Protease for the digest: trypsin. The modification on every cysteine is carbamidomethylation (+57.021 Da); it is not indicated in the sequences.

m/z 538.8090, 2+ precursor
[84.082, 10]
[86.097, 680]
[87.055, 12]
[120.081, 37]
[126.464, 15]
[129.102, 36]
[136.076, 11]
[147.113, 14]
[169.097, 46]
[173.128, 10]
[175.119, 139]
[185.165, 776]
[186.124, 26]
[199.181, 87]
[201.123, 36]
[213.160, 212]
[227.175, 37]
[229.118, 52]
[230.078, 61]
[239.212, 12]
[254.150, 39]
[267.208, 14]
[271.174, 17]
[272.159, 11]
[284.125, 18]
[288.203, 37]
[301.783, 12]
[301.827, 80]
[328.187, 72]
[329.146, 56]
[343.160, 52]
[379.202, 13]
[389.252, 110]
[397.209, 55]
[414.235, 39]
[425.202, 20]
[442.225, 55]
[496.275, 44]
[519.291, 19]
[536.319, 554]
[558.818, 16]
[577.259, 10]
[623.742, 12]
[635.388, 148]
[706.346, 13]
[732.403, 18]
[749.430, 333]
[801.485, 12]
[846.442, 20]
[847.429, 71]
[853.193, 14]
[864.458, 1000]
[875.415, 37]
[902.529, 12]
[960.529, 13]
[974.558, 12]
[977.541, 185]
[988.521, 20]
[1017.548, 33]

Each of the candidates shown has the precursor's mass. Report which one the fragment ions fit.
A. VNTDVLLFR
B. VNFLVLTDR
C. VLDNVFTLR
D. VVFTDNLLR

Chosen: C (VLDNVFTLR). b and y ions matched: 2 for A, 2 for B, 11 for C and 3 for D.

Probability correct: 0.99
Fragment matches: 86.097 (immonium L/I); 87.055 (immonium N); 120.081 (immonium F); 175.119 (y1+); 185.165 (a2+); 201.123 (int(LD-CO)); 213.160 (b2+); 229.118 (int(LD)); 230.078 (int(DN)); 271.174 (y2-NH3+); 288.203 (y2+); 328.187 (b3+); 329.146 (int(DNV)); 343.160 (int(LDN)); 389.252 (y3+); 414.235 (a4+); 425.202 (b4-NH3+); 442.225 (b4+); 519.291 (y4-NH3+); 536.319 (y4+); 635.388 (y5+); 732.403 (y6-NH3+); 749.430 (y6+); 846.442 (y7-H2O+); 847.429 (y7-NH3+); 864.458 (y7+); 977.541 (y8+)